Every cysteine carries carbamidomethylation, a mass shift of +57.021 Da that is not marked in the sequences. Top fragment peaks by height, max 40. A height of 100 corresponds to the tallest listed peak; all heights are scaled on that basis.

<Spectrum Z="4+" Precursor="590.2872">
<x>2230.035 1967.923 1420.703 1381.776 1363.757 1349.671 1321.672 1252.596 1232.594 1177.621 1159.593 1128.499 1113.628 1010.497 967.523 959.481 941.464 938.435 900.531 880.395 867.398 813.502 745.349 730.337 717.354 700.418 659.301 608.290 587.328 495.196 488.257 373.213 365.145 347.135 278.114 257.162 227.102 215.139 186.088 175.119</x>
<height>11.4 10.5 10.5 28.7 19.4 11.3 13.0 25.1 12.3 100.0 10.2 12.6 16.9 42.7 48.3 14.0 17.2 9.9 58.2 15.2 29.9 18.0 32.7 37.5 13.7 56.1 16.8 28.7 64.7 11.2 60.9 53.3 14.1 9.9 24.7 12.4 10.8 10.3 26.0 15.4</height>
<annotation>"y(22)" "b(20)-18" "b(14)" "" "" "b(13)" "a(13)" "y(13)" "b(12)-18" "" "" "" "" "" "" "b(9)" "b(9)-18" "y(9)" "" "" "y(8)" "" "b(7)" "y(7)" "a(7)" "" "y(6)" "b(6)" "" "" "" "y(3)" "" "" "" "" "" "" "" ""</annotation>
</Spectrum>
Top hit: KGMAGYHLTFSGVAAHAGNDPEK (firm)
Modifications: none
Molecular formula: C103H156N30O32S
Calculated mass: 2357.1223 Da
Intensity explained: 34%
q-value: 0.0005
Observed mass: 2357.120 Da

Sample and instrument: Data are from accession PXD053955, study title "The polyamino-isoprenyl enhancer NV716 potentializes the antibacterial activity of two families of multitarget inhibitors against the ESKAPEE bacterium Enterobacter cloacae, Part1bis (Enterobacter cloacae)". Sample origin: Enterobacter cloacae. Sample conditions: strain: ATCC 23355; material: cell lysate; extract: streptavidin enrichment of click-labelled proteins. The proteins underwent trypsin digestion. What were the spectra measured on? Q Exactive Plus. Fragments with a clear isotope pattern were recalculated as singly charged ions.